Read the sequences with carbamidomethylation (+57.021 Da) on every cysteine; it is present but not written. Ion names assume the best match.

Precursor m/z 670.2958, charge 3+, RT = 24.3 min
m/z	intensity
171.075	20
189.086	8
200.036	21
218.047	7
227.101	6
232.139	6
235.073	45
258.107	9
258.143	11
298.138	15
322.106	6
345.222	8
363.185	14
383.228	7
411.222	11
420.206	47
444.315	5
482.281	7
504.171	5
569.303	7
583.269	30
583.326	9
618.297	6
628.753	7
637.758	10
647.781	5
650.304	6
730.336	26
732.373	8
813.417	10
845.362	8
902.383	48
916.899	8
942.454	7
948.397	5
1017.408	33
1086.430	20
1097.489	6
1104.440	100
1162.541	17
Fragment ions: 232.139 y(2) +GR, 345.222 y(3) +I, 482.281 y(4) +H, 583.326 y(5) +T, 813.417 y(7) +TE, 942.454 y(8) +E, 1162.541 y(10) +GY, 650.304 y(11)++ +H, 948.397 y(16)++
Assignment: LGYNDM[Oxidation]HGYETETHIGR
Estimated confidence: fairly confident
Modified residues: oxidation on M6
Organism: Flavobacterium johnsoniae
Observed mass: 2007.866 Da

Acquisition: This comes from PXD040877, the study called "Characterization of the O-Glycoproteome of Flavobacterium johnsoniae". Species of origin: Flavobacterium johnsoniae UW101. The sample: strain: UW101; material: soluble fraction; extract: SDS-PAGE gel bands, trypsin digest. Enzyme used for proteolysis: trypsin. The data come from Orbitrap Fusion Lumos.